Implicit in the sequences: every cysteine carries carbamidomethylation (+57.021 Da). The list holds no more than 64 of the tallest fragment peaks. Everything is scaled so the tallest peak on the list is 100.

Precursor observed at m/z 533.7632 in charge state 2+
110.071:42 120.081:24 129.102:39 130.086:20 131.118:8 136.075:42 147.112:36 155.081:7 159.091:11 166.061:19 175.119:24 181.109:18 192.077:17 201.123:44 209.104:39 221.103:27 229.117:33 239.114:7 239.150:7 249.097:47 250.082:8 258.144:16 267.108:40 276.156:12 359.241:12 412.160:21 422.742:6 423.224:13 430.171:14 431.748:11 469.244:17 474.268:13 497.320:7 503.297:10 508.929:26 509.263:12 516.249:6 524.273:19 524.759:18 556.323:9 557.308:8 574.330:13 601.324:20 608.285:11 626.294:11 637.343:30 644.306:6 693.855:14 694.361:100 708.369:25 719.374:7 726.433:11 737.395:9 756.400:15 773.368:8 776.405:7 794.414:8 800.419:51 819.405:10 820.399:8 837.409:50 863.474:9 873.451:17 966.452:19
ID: EHYLTFEK
Conf.: secure, 99%
Modifications: none; Molecular formula: C50H71N11O15; Monoisotopic mass: 1065.5131 Da; Error: -1.2 ppm; Share of listed intensity explained: 40%; Bond coverage: 7 of 7; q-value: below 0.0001; Observed mass: 1065.512 Da; Order not fixed by the main ion series: none
Ions assigned:
110.071 42 imm. H
120.081 24 imm. F
129.102 39 y1-H2O
130.086 20 y1-NH3
131.118 8 ?
136.075 42 imm. Y
147.112 36 y1
155.081 7 ?
159.091 11 ?
166.061 19 ?
175.119 24 ?
181.109 18 ?
192.077 17 ?
201.123 44 ?
209.104 39 ?
221.103 27 ?
229.117 33 ?
239.114 7 a2
239.150 7 ?
249.097 47 b2-H2O
250.082 8 ?
258.144 16 y2-H2O
267.108 40 b2
276.156 12 y2
359.241 12 ?
412.160 21 b3-H2O
422.742 6 ?
423.224 13 y3
430.171 14 b3
431.748 11 ?
469.244 17 y7²⁺
474.268 13 ?
497.320 7 ?
503.297 10 ?
508.929 26 ?
509.263 12 ?
516.249 6 ?
524.273 19 y4
524.759 18 precursor-H2O²⁺
556.323 9 ?
557.308 8 ?
574.330 13 ?
601.324 20 ?
608.285 11 ?
626.294 11 b5-H2O
637.343 30 ?
644.306 6 b5
693.855 14 ?
694.361 100 ?
708.369 25 ?
719.374 7 ?
726.433 11 ?
737.395 9 ?
756.400 15 ?
773.368 8 b6-H2O
776.405 7 ?
794.414 8 ?
800.419 51 y6
819.405 10 ?
820.399 8 ?
837.409 50 ?
863.474 9 ?
873.451 17 ?
966.452 19 ?
Apparently also in the isolation window: VEEAYDLAR (2+), giving 175.12 y1, 229.12 b2, 359.24 y3, 474.27 y4, 708.37 y6, 837.41 y7, 966.45 y8

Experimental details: The study covers Homo sapiens and Mus musculus. Recorded for this sample: strain: C57BL/6; material: cerebellum; genotype: Sacs knockout; extract: whole tissue lysate (8 M urea); method: Orbitrap Exploris 480. Protease for the digest: trypsin. Acquired with HCD fragmentation.